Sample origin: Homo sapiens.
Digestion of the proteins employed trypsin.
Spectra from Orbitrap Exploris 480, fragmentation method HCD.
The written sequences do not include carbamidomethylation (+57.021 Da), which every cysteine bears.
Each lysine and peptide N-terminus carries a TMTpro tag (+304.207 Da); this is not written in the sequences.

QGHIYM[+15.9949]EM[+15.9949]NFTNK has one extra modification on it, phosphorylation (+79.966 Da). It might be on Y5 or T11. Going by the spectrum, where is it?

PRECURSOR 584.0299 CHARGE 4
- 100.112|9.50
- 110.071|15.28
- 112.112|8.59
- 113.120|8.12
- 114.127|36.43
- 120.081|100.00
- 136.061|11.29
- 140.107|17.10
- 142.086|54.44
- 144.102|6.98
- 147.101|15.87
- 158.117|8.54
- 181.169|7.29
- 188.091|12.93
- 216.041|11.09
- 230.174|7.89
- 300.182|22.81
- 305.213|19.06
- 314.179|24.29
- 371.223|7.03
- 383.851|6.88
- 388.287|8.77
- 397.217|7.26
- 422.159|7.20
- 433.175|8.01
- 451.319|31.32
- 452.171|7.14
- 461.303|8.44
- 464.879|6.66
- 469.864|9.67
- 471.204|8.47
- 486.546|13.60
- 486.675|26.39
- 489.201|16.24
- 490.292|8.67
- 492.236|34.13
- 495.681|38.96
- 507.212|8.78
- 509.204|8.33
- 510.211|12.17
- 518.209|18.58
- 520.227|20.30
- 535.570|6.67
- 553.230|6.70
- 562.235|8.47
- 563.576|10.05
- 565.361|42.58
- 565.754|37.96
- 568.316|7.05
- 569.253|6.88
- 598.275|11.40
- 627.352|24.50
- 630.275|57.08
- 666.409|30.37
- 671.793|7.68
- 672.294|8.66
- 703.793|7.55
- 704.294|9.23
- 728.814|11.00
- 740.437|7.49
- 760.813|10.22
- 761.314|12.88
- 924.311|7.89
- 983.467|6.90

Assigned site Y5: QGHIY[+79.9663]M[+15.9949]EM[+15.9949]NFTNK. b5(2+) at 492.236, b6(2+) at 565.754 and b7(2+) at 630.275 can be explained by Y5 but not by T11.

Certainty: 0.99
What each peak is: 451.319 (y1), 565.361 (y2), 666.409 (y3), 490.292 (b2), 627.352 (b3), 314.179 (b3(2+)), 740.437 (b4), 983.467 (b5), 492.236 (b5(2+)), 565.754 (b6(2+)), 630.275 (b7(2+)), 703.793 (b8(2+)), 760.813 (b9(2+)), 110.071 (imm H), 120.081 (imm F), 216.041 (imm Y(ph)), 305.213 (intact tag), 704.294 (b8(2+) 13C), 761.314 (b9(2+) 13C)